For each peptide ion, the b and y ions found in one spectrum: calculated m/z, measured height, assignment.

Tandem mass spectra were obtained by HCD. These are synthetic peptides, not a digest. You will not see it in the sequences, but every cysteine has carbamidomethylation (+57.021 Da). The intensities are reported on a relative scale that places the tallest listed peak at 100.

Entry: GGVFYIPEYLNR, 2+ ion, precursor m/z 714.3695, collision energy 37
1214.620  5 y9
1067.552  18 y8
904.489  20 y7
791.405  100 y6
694.352  4 y5
565.309  18 y4
524.250  3 b5
402.246  3 y3
396.206  3 y6++
361.187  7 b4
289.162  3 y2
214.119  21 b3
175.119  10 y1

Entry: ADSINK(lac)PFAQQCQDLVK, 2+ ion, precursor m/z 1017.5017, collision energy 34
945.468  24 b8
701.346  72 b6
501.230  62 b5
387.187  53 b4
274.103  100 b3
246.181  36 y2
187.071  46 b2
147.113  79 y1

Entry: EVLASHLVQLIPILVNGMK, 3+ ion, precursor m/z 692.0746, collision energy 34
1090.625  22 b10
984.591  6 y9
977.541  38 b9
871.507  100 y8
849.483  19 b8
774.454  11 y7
750.414  14 b7
661.370  19 y6
548.286  14 y5
489.274  6 b9++
449.218  20 y4
436.257  19 y8++
335.175  7 y3
229.118  9 b2
147.113  16 y1

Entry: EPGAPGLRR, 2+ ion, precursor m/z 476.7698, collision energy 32
778.421  5 b8
726.437  5 y7
598.378  17 y5
501.326  1 y4
412.248  100 y8++
363.722  8 y7++
355.161  2 b4
335.211  3 y6++
299.693  12 y5++
175.119  13 y1

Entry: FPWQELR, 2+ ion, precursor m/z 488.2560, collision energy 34
828.436  29 y6
731.383  100 y5
688.309  1 b5
559.266  1 b4
545.304  56 y4
431.208  1 b3
417.246  11 y3
414.722  45 y6++
366.195  2 y5++
288.203  21 y2
245.128  6 b2
175.119  13 y1

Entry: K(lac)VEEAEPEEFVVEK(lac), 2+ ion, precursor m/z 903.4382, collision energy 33
1506.685  51 y12
1377.642  24 y11
1248.599  34 y10
1177.562  34 y9
1048.520  100 y8
558.277  18 b4
429.234  37 b3
300.192  75 b2